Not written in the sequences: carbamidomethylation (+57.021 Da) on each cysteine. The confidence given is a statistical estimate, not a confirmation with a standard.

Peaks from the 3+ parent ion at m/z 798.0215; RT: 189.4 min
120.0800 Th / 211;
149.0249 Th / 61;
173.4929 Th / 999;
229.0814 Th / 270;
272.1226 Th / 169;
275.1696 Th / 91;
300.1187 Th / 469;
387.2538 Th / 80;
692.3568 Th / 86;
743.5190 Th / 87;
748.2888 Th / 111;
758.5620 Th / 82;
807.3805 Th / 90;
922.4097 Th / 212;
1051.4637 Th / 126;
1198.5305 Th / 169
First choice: [Acetyl]-ADAFGDELFSVFEDDSTSAAGAK
How sure: 90%
Mods: acetylation on the N-terminus; Elemental formula: C104H150N24O41; Monoisotopic mass: 2391.0390 Da; Error: +1.5 ppm; Backbone bonds with an ion: 9 of 22; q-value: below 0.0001; Neutral mass: 2391.043 Da; Residues whose order the peaks leave open: A1-D2, F4-E7, L8-V11, S16-A20, G21-K23
Fragment annotation:
120.0800 Th / 211 immonium F;
149.0249 Th / 61 unassigned;
173.4929 Th / 999 unassigned;
229.0814 Th / 270 b2;
272.1226 Th / 169 a3;
275.1696 Th / 91 y3;
300.1187 Th / 469 b3;
387.2538 Th / 80 unassigned;
692.3568 Th / 86 y8;
743.5190 Th / 87 unassigned;
748.2888 Th / 111 b7;
758.5620 Th / 82 unassigned;
807.3805 Th / 90 y9;
922.4097 Th / 212 y10;
1051.4637 Th / 126 y11;
1198.5305 Th / 169 y12

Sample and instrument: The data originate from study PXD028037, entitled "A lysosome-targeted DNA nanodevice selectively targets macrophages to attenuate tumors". The sample is from Mus musculus. Protease: trypsin. Acquisition details: instrument Orbitrap Fusion Lumos, fragmentation HCD.